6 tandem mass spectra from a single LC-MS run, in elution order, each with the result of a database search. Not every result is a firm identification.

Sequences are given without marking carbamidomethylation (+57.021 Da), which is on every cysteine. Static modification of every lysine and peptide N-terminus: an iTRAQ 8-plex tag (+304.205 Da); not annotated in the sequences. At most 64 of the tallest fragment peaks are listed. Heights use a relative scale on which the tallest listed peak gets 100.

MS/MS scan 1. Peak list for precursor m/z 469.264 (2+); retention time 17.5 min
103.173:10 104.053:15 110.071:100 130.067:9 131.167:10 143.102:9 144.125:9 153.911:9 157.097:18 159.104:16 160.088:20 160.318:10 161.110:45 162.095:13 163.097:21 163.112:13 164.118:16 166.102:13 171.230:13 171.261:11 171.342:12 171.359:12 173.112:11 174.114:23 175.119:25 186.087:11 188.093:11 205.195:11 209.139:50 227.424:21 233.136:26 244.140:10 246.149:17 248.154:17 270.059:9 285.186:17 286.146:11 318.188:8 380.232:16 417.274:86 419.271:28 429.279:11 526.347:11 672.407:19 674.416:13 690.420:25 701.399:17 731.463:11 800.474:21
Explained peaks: no assignments
Proposed peptides: not identified
Measured neutral mass: 936.513 Da

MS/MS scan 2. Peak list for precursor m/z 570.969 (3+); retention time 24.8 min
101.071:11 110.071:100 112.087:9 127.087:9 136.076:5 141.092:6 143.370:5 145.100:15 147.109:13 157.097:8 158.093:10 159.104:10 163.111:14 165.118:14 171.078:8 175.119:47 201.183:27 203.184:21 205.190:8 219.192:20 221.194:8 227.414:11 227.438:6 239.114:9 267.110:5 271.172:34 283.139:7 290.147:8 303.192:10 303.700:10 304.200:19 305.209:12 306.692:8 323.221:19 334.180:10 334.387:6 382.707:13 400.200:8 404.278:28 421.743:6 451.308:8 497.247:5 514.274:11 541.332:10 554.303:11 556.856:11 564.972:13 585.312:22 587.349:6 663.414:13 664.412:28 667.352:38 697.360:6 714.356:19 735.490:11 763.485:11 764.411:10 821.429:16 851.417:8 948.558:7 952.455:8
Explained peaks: y(1) +R = 175.119, y(4) +PNQ = 514.274, y(5) +A = 585.312, y(6) +E = 714.356, y(7) +H = 851.417, y(8) +T = 952.455, b(1) +V = 404.278, b(2) +H = 541.332, b(2)(2+) = 271.172, b(3)(2+) +A = 306.692, y(1)-17 = 158.093, y(3)-17 = 400.200, y(4)-17 = 497.247, b(5)-18(2+) = 421.743, precursor-18(3+) = 564.972, internal APN = 283.139, Imm-Q = 101.071, Imm-H = 110.071, Imm-R-17 = 112.087
Proposed peptides:
1) VHAFTHEAPNQR (prob. 99%)
Intensity explained: 42%
Measured neutral mass: 1709.885 Da

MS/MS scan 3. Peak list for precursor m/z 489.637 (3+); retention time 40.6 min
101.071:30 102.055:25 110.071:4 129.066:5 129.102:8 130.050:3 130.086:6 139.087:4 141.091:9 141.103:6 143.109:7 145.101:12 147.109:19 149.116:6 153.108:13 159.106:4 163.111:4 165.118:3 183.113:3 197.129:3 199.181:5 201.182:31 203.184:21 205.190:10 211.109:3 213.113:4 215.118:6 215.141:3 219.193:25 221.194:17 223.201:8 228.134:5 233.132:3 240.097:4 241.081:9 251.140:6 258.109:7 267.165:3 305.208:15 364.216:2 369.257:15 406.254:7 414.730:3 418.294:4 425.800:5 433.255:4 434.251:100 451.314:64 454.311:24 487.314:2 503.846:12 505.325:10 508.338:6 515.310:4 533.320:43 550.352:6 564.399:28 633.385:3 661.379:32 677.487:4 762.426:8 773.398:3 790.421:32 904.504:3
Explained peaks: y(1) +K = 451.314, y(2) +L = 564.399, y(3) +L = 677.487, b(1) +E = 434.251, b(2) +V = 533.320, b(3) +Q = 661.379, b(4) +E = 790.421, b(2)-18 = 515.310, b(4)-17 = 773.398, a(1) = 406.254, a(2) = 505.325, a(3) = 633.385, a(4) = 762.426, internal VQ = 228.134, internal QE-18 = 240.097, internal QE = 258.109, Imm-Q = 101.071, Imm-E = 102.055, tag ion = 305.208
Proposed peptides:
1) EVQELLK (prob. 85%)
2) LDQELLK (prob. 5%)
Intensity explained: 54%
Measured neutral mass: 1465.889 Da

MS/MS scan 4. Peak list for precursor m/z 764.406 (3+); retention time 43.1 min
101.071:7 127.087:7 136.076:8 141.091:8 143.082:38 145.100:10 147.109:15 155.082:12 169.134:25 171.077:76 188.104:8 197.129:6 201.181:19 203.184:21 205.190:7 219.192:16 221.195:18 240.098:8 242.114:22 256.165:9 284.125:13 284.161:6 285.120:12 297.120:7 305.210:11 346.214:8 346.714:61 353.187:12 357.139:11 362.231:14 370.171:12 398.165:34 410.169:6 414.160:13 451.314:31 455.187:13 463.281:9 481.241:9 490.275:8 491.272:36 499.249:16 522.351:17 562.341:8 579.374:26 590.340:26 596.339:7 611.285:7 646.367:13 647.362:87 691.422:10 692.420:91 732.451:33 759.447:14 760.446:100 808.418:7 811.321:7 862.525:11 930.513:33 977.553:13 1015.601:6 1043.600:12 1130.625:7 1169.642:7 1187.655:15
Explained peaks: no assignments
Proposed peptides: not identified
Measured neutral mass: 2290.196 Da

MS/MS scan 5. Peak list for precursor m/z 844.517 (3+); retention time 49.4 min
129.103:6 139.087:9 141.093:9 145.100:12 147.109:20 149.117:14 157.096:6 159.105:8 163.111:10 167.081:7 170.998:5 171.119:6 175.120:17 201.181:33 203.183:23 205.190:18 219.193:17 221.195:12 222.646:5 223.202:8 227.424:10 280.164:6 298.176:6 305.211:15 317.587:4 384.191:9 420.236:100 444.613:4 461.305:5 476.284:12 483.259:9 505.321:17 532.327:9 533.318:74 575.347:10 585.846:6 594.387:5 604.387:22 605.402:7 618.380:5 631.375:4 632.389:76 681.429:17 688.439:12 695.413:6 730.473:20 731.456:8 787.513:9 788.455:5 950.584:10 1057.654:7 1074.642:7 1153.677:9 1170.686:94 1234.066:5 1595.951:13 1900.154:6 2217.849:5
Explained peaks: y(1) +R = 175.120, y(4) +LST = 476.284, y(5) +V = 575.347, y(6) +I = 688.439, y(7) +V = 787.513, y(11) = 1170.686, y(11)(2+) = 585.846, y(15) = 1900.154, y(15)(2+) = 950.584, b(1) +D = 420.236, b(2) +L = 533.318, b(3) +V = 632.389, b(7)(2+) = 681.429, y(11)-17 = 1153.677, a(2) = 505.321, a(3) = 604.387, internal PSL-18 = 280.164, internal PSL = 298.176, internal PGTQ = 384.191, internal PGTQV = 483.259, internal PSLK = 730.473, tag ion = 305.211
Proposed peptides:
1) DLVPSLKPGTQVIVLSTR (prob. 99%)
Intensity explained: 62%
Measured neutral mass: 2530.529 Da

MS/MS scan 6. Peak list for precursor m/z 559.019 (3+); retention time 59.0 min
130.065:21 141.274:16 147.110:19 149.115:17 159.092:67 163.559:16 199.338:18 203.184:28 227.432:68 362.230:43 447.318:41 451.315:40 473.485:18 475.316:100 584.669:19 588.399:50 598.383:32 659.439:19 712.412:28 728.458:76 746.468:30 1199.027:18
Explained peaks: y(1) +K = 451.315, y(2) +F = 598.383, b(1) +G = 362.230, b(2) +L = 475.316, b(3) +L = 588.399, b(4) +A = 659.439, b(5) +S = 746.468, b(5)-18 = 728.458, a(2) = 447.318
Proposed peptides:
1) GLLASLFAFK (prob. 95%)
Intensity explained: 55%
Measured neutral mass: 1674.035 Da

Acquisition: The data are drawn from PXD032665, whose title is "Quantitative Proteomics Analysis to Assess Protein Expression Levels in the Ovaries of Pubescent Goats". The sample material stems from Capra hircus. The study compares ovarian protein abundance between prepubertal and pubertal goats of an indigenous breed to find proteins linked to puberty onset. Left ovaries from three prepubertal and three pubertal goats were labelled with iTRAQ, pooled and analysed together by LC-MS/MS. Sample details: strain: Anhui white goat; material: ovary; itraq mix: prepubertal and pubertal ovaries. Protein cleavage by trypsin. The peptides were measured on Q Exactive HF.